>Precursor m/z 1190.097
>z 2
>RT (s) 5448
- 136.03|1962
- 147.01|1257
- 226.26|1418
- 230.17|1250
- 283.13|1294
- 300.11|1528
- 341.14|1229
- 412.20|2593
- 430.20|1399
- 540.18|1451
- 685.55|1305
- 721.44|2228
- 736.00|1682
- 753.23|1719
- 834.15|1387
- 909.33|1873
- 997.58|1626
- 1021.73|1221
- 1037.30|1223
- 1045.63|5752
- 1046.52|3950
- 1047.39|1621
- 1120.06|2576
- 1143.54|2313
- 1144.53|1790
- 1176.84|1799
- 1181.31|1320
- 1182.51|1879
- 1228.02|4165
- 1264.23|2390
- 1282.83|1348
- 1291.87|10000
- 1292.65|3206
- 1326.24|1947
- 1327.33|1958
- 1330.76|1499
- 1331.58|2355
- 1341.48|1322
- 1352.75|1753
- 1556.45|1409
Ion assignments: Y immonium at 136.03; y1 at 147.01; b3 at 230.17; b4-H2O at 283.13; b5-H2O at 412.20; b5 at 430.20; y6 at 721.44; b8-H2O at 753.23; y9 at 1045.63; y9 M+1 at 1046.52; y10-NH3 at 1143.54; y10-NH3 M+1 at 1144.53; p-H2O++ at 1181.31; y12 at 1330.76
Rank 1: SAAAEVNQDYGLDPNISNFIIK (high)
Chemical formula: C105H163N27O36 | Calculated mass: 2378.1754 Da | Explained intensity: 35% | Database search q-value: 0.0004 | From protein: Fumarate hydratase, mitochondrial (LOC108705582, A0A8J1KT42) | Position in protein: 88-109 | Protein's organism: Xenopus laevis | Precursor neutral mass: 2378.179 Da

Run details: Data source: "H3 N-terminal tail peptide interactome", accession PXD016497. The material is from Xenopus laevis. Sample details: material: egg extract; extract: biotinylated H3.3 N-terminal tail peptide pull-down, streptavidin beads. Digestion of the proteins employed trypsin. Setup: Orbitrap Fusion, HCD. Fragment masses are of low resolution, good to about 0.5 m/z.